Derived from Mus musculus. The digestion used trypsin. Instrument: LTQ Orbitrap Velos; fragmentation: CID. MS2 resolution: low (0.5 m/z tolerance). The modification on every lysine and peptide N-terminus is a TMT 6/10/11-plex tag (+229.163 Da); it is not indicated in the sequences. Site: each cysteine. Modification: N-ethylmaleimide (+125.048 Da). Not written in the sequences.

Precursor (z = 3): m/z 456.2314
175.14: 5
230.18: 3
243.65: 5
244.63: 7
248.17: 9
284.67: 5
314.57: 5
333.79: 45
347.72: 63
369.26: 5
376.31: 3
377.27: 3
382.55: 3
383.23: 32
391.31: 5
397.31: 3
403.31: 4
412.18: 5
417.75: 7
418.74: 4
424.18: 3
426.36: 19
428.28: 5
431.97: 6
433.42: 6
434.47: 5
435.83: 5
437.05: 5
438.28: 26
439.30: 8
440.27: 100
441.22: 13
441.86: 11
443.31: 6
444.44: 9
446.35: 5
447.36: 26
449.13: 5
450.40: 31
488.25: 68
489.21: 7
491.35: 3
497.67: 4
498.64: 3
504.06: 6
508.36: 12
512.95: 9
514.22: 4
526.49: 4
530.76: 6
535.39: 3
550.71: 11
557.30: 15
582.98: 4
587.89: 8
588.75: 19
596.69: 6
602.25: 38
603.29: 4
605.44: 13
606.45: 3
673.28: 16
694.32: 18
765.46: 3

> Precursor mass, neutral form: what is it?
1365.672 Da; that is (m/z − 1.00728) times 3.

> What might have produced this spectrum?
VCHANPSER, 0.99

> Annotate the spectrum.
- 175.14: y1
- 488.25: y4
- 244.63: y4²⁺
- 602.25: y5
- 673.28: y6
- 557.30: b2
- 694.32: b3
- 347.72: b3²⁺
- 765.46: b4
- 383.23: b4²⁺
- 440.27: b5²⁺
- 450.40: precursor-H2O³⁺
- 489.21: y4 M+1
- 603.29: y5 M+1

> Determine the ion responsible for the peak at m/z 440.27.
Assignment for m/z 440.27: b5²⁺, i.e. the first 5 residues (VCHAN), charge 2+.

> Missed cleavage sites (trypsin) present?
It has none.

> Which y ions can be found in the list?
y1, y4, y5 and y6.

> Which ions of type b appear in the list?
b2, b3, b4 and b5.